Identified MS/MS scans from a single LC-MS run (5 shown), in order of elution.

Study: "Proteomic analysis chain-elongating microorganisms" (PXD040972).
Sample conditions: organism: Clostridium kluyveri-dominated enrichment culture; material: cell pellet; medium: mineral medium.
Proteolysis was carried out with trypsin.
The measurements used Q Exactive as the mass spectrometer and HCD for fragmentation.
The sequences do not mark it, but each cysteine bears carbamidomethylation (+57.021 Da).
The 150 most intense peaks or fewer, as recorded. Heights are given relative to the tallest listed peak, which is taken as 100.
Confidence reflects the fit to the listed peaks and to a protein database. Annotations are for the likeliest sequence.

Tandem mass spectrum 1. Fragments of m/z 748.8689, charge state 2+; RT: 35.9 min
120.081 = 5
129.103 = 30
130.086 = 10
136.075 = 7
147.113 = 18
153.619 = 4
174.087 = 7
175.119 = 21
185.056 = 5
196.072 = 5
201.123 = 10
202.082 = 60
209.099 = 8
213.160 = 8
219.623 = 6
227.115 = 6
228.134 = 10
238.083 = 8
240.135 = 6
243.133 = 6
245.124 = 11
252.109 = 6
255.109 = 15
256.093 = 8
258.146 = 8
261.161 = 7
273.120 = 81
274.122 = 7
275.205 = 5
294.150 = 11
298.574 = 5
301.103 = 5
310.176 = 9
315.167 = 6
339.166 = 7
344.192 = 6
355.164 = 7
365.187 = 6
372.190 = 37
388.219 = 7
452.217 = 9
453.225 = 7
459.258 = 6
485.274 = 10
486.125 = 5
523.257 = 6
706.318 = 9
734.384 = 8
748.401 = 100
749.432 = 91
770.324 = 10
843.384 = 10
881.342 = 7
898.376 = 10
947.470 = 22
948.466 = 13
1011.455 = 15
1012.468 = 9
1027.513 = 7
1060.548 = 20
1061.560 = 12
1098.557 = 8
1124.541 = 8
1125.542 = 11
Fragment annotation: 147.113 (y(1)) | 294.150 (y(2)) | 365.187 (y(3)) | 452.217 (y(4)) | 523.257 (y(5)) | 770.324 (y(7)) | 898.376 (y(8)) | 1011.455 (y(9)) | 1124.541 (y(10)) | 202.082 (b(2)) | 273.120 (b(3)) | 372.190 (b(4)) | 485.274 (b(5)) | 129.103 (y(1)-H2O) | 130.086 (y(1)-NH3) | 388.219 (y(4)-CH4SO) | 459.258 (y(5)-CH4SO) | 706.318 (y(7)-CH4SO) | 881.342 (y(8)-NH3) | 1060.548 (y(10)-CH4SO) | 185.056 (b(2)-NH3) | 255.109 (b(3)-H2O) | 256.093 (b(3)-NH3) | 355.164 (b(4)-NH3) | 174.087 (a(2)) | 245.124 (a(3)) | 344.192 (a(4)) | 213.160 (internal VI) | 240.135 (internal SAV-H2O) | 258.146 (internal SAV) | 274.122 (b(3) M+1) | 1061.560 (y(10)-CH4SO M+1) | 1125.542 (y(10) M+1)
Peptide matches:
1. NSAVILQCSASAM(ox)K with an M+1 precursor | 0.99

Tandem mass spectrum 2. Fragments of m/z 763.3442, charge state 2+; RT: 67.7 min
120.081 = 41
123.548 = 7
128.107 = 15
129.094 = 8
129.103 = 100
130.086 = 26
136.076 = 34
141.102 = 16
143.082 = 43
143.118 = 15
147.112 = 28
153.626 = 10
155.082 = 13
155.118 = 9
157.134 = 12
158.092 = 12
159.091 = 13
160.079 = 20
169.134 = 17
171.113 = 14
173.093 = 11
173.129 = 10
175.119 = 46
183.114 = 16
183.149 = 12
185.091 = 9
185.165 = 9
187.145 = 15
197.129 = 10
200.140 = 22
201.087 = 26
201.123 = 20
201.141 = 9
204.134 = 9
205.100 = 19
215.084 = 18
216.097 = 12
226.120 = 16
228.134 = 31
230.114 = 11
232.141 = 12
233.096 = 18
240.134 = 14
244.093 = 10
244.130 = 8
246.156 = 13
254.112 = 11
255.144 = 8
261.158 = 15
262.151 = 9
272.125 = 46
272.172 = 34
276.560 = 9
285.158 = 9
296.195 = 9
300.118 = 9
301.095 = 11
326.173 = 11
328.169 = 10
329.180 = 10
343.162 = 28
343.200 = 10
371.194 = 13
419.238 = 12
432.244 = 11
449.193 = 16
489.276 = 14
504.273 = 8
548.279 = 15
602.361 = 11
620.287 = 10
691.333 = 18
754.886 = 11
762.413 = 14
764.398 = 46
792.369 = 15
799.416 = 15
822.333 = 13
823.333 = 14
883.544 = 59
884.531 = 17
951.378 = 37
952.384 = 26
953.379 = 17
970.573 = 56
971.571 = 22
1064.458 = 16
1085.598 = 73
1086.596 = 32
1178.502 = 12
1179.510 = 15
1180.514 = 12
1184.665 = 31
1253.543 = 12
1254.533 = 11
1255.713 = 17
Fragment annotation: 175.119 (y(1)) | 232.141 (y(2)) | 449.193 (y(4)) | 822.333 (y(7)) | 951.378 (y(8)) | 1064.458 (y(9)) | 1178.502 (y(10)) | 233.096 (b(2)) | 158.092 (y(1)-NH3) | 215.084 (b(2)-H2O) | 328.169 (b(3)-H2O) | 205.100 (a(2)) | 823.333 (y(7) M+1) | 952.384 (y(8) M+1) | 1179.510 (y(10) M+1) | 1180.514 (y(10) M+2)
Peptide matches:
1. MTINIENCVGCGR with an M+2 precursor | 0.90

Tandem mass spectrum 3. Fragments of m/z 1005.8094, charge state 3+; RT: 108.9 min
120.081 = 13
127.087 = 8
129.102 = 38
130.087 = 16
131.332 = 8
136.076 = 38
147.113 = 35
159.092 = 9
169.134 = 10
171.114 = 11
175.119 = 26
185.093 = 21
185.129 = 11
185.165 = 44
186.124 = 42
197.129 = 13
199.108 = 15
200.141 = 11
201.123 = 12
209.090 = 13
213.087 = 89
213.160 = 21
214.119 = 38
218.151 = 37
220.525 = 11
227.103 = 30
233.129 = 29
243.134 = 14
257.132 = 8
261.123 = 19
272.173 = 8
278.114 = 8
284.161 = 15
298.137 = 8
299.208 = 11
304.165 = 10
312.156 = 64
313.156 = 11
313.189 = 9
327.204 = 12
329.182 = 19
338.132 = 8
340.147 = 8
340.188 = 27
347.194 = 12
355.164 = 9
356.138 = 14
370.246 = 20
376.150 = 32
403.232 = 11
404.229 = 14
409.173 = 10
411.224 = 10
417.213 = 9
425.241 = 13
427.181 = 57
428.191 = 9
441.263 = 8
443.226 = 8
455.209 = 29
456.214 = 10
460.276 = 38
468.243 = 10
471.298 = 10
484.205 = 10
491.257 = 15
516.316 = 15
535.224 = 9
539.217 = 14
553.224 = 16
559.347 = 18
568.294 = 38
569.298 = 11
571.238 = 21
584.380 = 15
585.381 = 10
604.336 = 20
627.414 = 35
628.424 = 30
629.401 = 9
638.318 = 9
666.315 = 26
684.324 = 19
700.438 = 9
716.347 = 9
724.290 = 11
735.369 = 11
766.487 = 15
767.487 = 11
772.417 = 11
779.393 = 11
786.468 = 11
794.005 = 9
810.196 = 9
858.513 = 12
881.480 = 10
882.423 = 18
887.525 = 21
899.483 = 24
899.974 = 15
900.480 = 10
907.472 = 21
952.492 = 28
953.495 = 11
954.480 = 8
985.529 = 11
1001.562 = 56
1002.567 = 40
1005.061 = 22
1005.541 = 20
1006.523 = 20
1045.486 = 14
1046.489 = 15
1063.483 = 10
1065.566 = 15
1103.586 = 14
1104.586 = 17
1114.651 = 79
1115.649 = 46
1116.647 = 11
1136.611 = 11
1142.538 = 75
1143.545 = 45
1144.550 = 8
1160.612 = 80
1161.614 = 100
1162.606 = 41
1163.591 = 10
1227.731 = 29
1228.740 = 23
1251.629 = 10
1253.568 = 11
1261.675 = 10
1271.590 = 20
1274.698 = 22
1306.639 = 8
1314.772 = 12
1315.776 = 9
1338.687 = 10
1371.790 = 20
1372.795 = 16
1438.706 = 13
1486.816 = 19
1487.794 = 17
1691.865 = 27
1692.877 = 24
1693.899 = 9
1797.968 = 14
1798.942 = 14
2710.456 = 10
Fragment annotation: 147.113 (y(1)) | 604.336 (y(5)) | 882.423 (y(7)) | 1045.486 (y(8)) | 1142.538 (y(9)) | 1271.590 (y(10)) | 356.138 (b(3)) | 455.209 (b(4)) | 568.294 (b(5)) | 907.472 (b(8)) | 129.102 (y(1)-H2O) | 130.087 (y(1)-NH3) | 1253.568 (y(10)-H2O) | 684.324 (y(11)-NH3++) | 338.132 (b(3)-H2O) | 136.076 (imm(Y)) | 456.214 (b(4) M+1) | 569.298 (b(5) M+1) | 1046.489 (y(8) M+1) | 1143.545 (y(9) M+1) | 1144.550 (y(9) M+2)
Peptide matches:
1. MSHVLPELPYDYNALEPYYDEQTVK with an M+1 precursor | 0.85
2. MSHVLPELPYDYN(deam)ALEPYYDEQTVK | 0.05
The extra dalton could be deamidation or an isotope peak.

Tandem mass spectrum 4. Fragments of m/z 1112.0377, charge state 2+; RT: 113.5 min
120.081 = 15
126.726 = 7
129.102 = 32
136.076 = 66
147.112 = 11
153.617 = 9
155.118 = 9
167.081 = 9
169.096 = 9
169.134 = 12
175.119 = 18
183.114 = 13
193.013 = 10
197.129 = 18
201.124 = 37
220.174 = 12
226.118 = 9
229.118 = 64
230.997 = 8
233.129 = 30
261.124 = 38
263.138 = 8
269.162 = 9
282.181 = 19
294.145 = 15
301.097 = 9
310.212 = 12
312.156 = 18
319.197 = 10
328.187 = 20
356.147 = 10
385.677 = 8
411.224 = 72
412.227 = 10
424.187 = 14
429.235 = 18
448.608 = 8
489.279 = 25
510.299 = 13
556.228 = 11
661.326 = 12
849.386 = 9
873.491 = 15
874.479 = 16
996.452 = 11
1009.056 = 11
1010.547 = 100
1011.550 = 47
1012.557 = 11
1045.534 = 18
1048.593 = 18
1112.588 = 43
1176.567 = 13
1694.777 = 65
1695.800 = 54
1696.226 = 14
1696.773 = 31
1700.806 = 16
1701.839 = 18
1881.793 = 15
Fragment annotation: 175.119 (y(1)) | 489.279 (y(4)) | 661.326 (y(6)) | 1045.534 (y(10)) | 1176.567 (y(11)) | 1694.777 (y(15)) | 229.118 (b(2)) | 328.187 (b(3)) | 429.235 (b(4)) | 411.224 (b(4)-H2O) | 510.299 (b(5)-H2O) | 201.124 (a(2)) | 169.134 (internal VP-CO) | 197.129 (internal VP) | 356.147 (internal PEE) | 136.076 (imm(Y)) | 412.227 (b(4)-H2O M+1)
Peptide matches:
1. VEVTVPEEYMGDVIGDINSR with an M+1 precursor | 0.99

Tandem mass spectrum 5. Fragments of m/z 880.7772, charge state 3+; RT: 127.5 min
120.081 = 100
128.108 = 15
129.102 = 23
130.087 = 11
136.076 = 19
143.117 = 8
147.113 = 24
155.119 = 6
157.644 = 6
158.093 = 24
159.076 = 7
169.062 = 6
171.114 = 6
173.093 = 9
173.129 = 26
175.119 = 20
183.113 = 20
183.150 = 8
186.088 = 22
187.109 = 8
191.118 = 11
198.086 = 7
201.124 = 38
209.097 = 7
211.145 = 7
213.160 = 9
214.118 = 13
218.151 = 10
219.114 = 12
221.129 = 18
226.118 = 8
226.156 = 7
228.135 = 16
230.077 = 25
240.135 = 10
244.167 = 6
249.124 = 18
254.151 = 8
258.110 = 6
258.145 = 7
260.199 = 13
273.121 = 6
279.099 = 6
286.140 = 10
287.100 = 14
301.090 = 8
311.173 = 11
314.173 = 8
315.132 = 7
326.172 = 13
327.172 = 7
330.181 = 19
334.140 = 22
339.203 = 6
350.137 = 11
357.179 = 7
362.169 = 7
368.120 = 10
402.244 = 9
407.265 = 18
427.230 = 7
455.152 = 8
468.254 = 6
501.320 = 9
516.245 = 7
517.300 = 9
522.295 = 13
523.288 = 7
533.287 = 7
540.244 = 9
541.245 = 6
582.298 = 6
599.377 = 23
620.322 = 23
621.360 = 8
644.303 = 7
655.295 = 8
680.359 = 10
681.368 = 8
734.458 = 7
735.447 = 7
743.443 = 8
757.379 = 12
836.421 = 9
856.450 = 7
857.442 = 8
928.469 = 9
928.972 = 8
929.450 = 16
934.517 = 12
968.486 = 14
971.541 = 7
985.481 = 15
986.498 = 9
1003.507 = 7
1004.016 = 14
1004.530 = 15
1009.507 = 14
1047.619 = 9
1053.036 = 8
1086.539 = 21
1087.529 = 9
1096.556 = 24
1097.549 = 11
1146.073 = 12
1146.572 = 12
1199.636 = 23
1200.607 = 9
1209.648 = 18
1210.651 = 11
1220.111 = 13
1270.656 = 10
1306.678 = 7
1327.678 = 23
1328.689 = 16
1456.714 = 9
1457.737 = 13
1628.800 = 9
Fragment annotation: 147.113 (y(1)) | 260.199 (y(2)) | 407.265 (y(3)) | 522.295 (y(4)) | 621.360 (y(5)) | 734.458 (y(6)) | 934.517 (y(8)) | 1047.619 (y(9)) | 1003.507 (y(18)++) | 1053.036 (y(19)++) | 1146.073 (y(21)++) | 201.124 (b(2)) | 1009.507 (b(19)++) | 129.102 (y(1)-H2O) | 130.087 (y(1)-NH3) | 183.113 (b(2)-H2O) | 330.181 (b(3)-H2O) | 516.245 (b(5)-H2O) | 929.450 (b(10)-H2O) | 173.129 (a(2)) | 228.135 (internal VAG) | 286.140 (internal ADV) | 314.173 (internal ELA) | 315.132 (internal AGAD) | 334.140 (internal FAD) | 357.179 (internal ADVA) | 120.081 (imm(F)) | 1004.016 (y(18)++ M+1) | 1146.572 (y(21)++ M+1)
Peptide matches:
1. VTFADVAGADEEKEELAEIVDFLK with an M+2 precursor | 0.99